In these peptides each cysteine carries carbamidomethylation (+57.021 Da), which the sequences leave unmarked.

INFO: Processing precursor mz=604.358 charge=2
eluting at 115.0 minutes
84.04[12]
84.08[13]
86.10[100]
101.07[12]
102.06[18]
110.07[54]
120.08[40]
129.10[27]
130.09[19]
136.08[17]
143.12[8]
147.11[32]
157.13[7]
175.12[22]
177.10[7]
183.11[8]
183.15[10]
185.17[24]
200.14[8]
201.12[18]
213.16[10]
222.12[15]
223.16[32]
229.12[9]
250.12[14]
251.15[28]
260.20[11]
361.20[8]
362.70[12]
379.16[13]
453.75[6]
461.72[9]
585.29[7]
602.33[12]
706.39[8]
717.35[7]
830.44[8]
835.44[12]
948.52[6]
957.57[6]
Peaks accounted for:
* 86.10 = Imm-L/I
* 110.07 = Imm-H
* 223.16 = a2
* 147.11 = y1
* 251.15 = b2
* 129.10 = y1-H2O
* 130.09 = y1-NH3
* 201.12 = internal-ID-CO
* 102.06 = Imm-E
* 84.08 = Imm-K-NH3
* 101.07 = Imm-Q
* 835.44 = b7
* 84.04 = Imm-E-H2O
* 260.20 = y2
* 229.12 = internal-ID
* 361.20 = b3-H2O
* 706.39 = b6
* 948.52 = b8
* 957.57 = y8
Proposed sequence: HLQIDVELLK (confident, 99%)
Modifications: none
Theoretical neutral mass: 1206.6972 Da
Share of listed intensity explained: 62%
Bond coverage: 5 of 9
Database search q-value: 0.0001
From protein: Probable S-adenosylmethionine synthase 3 (sams-3, P50305)
Residues: 380-389
Protein's organism: Caenorhabditis elegans
Precursor neutral mass: 1206.701 Da
Residues whose order the peaks leave open: H1-L2, Q3-V6

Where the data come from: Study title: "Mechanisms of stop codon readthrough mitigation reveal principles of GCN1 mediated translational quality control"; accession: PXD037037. Organisms in this study: Caenorhabditis elegans and Homo sapiens. Proteins were digested with trypsin. Instrument used: Q Exactive HF. Fragmentation used: HCD.